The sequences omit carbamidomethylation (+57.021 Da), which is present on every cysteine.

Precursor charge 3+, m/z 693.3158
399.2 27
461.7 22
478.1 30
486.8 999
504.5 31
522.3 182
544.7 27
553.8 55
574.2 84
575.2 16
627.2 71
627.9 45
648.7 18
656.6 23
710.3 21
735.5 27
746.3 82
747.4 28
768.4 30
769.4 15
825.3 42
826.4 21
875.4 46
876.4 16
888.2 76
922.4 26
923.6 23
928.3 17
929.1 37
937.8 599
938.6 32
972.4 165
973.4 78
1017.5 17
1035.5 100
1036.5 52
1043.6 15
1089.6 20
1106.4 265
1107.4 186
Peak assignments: y4 at 574.2 | y6 at 746.3 | y7 at 875.4 | y8 at 972.4 | y8²⁺ at 486.8 | y9²⁺ at 522.3 | y11²⁺ at 627.2 | y13²⁺ at 735.5 | b4 at 478.1 | b6 at 710.3 | b7 at 825.3 | b8 at 922.4 | b9 at 1035.5 | b10 at 1106.4 | b10²⁺ at 553.8 | b10-H2O²⁺ at 544.7 | y16²⁺ or b17²⁺ at 937.8 | y4 iso1 at 575.2 | y6 iso1 at 747.4 | b7 iso1 at 826.4 | y7 iso1 at 876.4 | y8 iso1 at 973.4 | b9 iso1 at 1036.5 | b10 iso1 at 1107.4
ID: FGSWMTDPLAPEGDNRVW
Est. probability: 0.99
Other candidates: none found
Error: -5.2 ppm; Explained intensity: 88%; Bonds covered: 10 of 17; Observed mass: 2076.926 Da

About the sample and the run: Organisms in this study: Mus musculus and Rattus norvegicus. Experimental condition: method: Orbitrap Elite, nanoLC-MS/MS, CID top-10, positive; genotype: wild type; treatment: affinity purification with anti-His-tag antibody. Protein cleavage by trypsin. Fragmentation was done with CID. Fragment masses are of low resolution, good to about 0.5 m/z.